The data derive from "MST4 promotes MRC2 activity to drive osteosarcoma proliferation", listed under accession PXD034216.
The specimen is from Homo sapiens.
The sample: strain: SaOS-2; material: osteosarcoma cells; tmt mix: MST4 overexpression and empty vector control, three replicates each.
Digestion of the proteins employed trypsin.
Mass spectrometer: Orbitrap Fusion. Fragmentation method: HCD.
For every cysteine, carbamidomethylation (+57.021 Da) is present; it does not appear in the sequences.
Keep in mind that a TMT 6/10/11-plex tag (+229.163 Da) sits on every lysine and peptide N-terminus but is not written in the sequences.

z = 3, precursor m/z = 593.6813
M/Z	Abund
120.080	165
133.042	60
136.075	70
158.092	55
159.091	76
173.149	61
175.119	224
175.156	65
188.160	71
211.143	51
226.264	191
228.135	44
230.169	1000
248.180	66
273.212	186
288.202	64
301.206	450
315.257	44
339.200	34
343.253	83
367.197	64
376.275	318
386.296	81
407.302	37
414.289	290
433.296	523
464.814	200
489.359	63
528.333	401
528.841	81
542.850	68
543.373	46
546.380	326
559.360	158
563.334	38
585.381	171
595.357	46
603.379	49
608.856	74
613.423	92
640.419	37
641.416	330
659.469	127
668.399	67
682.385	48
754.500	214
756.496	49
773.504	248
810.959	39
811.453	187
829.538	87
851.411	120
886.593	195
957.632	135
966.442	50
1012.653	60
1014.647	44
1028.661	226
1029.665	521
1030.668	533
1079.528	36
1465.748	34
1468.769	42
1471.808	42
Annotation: 175.119 [y1], 288.202 [y2], 563.334 [y4], 851.411 [y6], 966.442 [y7], 1079.528 [y8], 343.253 [b1], 407.302 [b3(2+)], 464.814 [b4(2+)], 528.841 [b5(2+)], 608.856 [b6(2+)], 682.385 [b7(2+)], 158.092 [y1-NH3], 315.257 [a1], 120.080 [F immonium], 133.042 [C(cam) immonium], 230.169 [whole tag]
Suggested sequence: LKLDQCFQLR - fairly confident
Elemental formula: C74[13C]8H137N19[15N]2O20S
Theoretical neutral mass: 1778.0279 Da
Intensity explained: 25%
Bonds covered: 9 of 9
Measured neutral mass: 1778.022 Da